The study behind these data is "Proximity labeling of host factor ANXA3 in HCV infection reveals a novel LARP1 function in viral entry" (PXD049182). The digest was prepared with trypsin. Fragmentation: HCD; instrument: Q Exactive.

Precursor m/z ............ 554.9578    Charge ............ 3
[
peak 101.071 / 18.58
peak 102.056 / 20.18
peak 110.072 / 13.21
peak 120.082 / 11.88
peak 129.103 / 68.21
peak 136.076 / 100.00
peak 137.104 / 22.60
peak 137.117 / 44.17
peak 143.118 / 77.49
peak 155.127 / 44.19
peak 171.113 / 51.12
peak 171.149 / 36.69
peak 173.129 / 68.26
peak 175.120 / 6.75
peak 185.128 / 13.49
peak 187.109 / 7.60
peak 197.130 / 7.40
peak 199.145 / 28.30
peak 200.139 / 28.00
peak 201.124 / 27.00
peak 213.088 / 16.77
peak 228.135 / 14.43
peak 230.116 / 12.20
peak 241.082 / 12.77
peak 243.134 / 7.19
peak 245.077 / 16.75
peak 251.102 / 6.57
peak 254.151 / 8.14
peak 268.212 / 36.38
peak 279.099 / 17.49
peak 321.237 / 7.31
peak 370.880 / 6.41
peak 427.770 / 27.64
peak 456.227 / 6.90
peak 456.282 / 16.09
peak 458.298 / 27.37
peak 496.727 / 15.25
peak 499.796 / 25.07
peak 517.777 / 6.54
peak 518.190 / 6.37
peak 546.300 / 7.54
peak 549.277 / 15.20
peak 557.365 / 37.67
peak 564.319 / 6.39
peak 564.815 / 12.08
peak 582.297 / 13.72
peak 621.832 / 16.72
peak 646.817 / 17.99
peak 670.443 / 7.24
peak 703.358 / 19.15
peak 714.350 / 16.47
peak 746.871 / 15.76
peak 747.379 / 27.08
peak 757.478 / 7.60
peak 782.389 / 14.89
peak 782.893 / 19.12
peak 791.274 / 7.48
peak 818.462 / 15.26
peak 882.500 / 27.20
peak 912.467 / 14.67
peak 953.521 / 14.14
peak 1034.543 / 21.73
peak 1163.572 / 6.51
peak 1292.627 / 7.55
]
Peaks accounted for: imm Q (101.071) | imm E (102.056) | y1-H2O (137.117) | a2 (143.118) | y1 (155.127) | b2 (171.113) | y2 (268.212) | y9^2+ (517.777) | prec-NH3^3+ (549.277) | y10^2+ (582.297) | y11^2+ (646.817) | y12^2+ (703.358) | y13^2+ (746.871) | y13^2+ 13C (747.379) | y14^2+ (782.389) | y14^2+ 13C (782.893) | y7 (818.462) | y9 (1034.543) | y10 (1163.572) | y11 (1292.627)
Interpretation: VASLEESEGNK(+8.01)QDLK(+8.01)
How sure: 0.99
PTMs: a heavy SILAC label on K11 and a heavy SILAC label on K15 | Molecular formula: C56[13C]12H115N15[15N]4O28 | Theoretical neutral mass: 1661.8443 Da | Explained intensity: 36% | Neutral mass: 1661.852 Da | Residues whose order the peaks leave open: S7-E8, G9-D13